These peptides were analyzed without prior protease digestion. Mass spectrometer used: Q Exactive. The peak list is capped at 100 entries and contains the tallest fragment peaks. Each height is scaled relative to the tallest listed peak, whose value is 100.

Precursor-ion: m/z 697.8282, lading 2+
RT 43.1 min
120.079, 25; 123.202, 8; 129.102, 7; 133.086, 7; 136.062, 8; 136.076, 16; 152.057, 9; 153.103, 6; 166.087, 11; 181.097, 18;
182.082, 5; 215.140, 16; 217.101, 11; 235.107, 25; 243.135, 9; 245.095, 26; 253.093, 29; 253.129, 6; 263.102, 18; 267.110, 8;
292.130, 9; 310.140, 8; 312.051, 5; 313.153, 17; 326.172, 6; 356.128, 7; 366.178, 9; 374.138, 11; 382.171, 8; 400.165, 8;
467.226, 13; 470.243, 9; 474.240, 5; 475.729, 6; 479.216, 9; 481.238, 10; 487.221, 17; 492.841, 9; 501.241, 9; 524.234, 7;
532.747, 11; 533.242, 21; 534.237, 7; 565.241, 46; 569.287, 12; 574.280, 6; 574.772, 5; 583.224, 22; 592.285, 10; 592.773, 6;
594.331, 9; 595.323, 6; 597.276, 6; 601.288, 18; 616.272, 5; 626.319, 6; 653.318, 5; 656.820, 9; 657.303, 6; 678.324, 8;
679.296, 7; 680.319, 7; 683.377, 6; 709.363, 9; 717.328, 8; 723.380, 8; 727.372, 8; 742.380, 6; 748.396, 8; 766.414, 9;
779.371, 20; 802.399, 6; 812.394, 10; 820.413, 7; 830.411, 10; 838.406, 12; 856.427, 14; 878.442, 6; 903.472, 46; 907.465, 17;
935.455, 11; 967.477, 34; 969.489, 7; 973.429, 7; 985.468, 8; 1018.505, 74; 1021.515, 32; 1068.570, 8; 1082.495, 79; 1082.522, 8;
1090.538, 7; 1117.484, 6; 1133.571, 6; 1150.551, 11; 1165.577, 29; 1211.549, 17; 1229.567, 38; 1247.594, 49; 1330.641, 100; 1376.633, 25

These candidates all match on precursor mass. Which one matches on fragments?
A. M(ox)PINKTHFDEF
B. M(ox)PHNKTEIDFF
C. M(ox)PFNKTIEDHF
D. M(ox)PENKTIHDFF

The answer is D. Matched b and y fragment ions: 5 for A, 8 for B, 5 for C and 17 for D.

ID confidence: 99%
Peak labels:
166.087 → y(1) +F
313.153 → y(2) +F
565.241 → y(4) +HD
678.324 → y(5) +I
779.371 → y(6) +T
907.465 → y(7) +K
1021.515 → y(8) +N
1150.551 → y(9) +E
1247.594 → y(10) +P
245.095 → b(2) +M(ox)P
374.138 → b(3) +E
616.272 → b(5) +NK
717.328 → b(6) +T
830.411 → b(7) +I
967.477 → b(8) +H
1082.495 → b(9) +D
1229.567 → b(10) +F
181.097 → b(2)-CH4SO
310.140 → b(3)-CH4SO
356.128 → b(3)-H2O
766.414 → b(7)-CH4SO
812.394 → b(7)-H2O
903.472 → b(8)-CH4SO
475.729 → b(8)-NH3^2+
532.747 → b(9)-H2O^2+
533.242 → b(9)-NH3^2+
1211.549 → b(10)-H2O
217.101 → a(2)
366.178 → IHD internal
400.165 → HDF internal
467.226 → TIHD internal
683.377 → PENKTI internal
120.079 → immonium F